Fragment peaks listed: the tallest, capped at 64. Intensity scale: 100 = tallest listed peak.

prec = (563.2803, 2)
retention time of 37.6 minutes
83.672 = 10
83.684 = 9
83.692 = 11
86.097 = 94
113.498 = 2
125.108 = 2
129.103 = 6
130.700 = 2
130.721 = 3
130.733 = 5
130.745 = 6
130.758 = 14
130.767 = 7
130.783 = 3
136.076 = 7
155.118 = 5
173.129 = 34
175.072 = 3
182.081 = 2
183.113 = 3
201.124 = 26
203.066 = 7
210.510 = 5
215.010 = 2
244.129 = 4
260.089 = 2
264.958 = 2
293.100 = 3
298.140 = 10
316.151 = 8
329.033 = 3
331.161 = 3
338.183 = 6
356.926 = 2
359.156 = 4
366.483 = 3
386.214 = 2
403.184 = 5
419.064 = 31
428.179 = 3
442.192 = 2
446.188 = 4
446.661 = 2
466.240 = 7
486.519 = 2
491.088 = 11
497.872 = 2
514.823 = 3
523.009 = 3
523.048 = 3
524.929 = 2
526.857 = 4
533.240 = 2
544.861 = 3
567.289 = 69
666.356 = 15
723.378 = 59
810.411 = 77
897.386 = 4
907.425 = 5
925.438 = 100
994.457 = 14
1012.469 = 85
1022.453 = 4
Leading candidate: LSDSGVTQRY (confident, 99%)
Modifications: none
Theoretical neutral mass: 1124.5462 Da
Mass error: -0.1 ppm
Matched intensity: 77%
Bond coverage: 9 of 9
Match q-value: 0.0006
Species: Homo sapiens
Residues the ladder does not order: none
Peak identities: 925.438 (y8), 86.097 (imm L/I), 1012.469 (y9), 810.411 (y7), 567.289 (y4), 723.378 (y6), 173.129 (a2), 201.124 (b2), 666.356 (y5), 994.457 (y9-H2O), 298.140 (b3-H2O), 316.151 (b3), 136.076 (imm Y), 466.240 (y3), 203.066 (SD internal), 338.183 (y2), 907.425 (y8-H2O), 403.184 (b4), 244.129 (SGV internal), 359.156 (DSGV internal), 175.072 (SD-CO internal), 183.113 (b2-H2O), 442.192 (b5-H2O), 386.214 (TQR internal), 260.089 (DSG internal), 182.081 (y1)

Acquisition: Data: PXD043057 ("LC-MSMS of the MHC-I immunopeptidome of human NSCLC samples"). In terms of species, the sample is from Homo sapiens. The sample: material: lung tumor tissue; clinical group: non-small cell lung carcinoma; extract: MHC class I immunoprecipitation (W6/32), eluted peptides. The peptides went into the measurement without being digested by a protease. Instrument = orbitrap.